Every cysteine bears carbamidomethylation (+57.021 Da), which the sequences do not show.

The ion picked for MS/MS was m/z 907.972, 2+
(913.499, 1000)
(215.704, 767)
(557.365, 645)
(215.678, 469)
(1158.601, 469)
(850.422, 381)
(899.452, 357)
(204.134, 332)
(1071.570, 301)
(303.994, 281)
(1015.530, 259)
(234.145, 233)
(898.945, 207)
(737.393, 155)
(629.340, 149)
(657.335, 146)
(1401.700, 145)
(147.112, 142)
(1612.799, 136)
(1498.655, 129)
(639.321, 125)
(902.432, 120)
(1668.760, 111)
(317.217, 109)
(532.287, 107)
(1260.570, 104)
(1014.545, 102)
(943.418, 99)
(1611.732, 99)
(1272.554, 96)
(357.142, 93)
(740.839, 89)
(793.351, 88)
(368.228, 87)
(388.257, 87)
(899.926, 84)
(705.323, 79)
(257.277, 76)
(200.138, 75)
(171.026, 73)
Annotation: 147.112 [y1] | 234.145 [y2] | 557.365 [y5] | 913.499 [y9] | 1014.545 [y10] | 1071.570 [y11] | 1158.601 [y12] | 1401.700 [y14] | 657.335 [b7] | 902.432 [b10] | 639.321 [b7-H2O] | 629.340 [a7] | 899.452 [prec-NH3++] | 357.142 [internal PGSD]
Proposed peptide: LGVGSGWSGTPGSDPLLSK [0.90]
Modifications: none; Elemental formula: C80H127N21O27; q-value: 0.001; Species: Bos taurus; Observed mass: 1813.929 Da; Order not shown by the fragments: L1-S5, G6-W7, P11-D14, P15-L17

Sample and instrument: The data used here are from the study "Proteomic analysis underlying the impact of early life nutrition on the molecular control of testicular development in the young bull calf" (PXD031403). The sample is from Bos taurus. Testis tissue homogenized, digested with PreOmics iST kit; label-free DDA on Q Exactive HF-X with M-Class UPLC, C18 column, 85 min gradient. Sample details: material: testes parenchyma. The digestion used trypsin. Fragmentation method: HCD.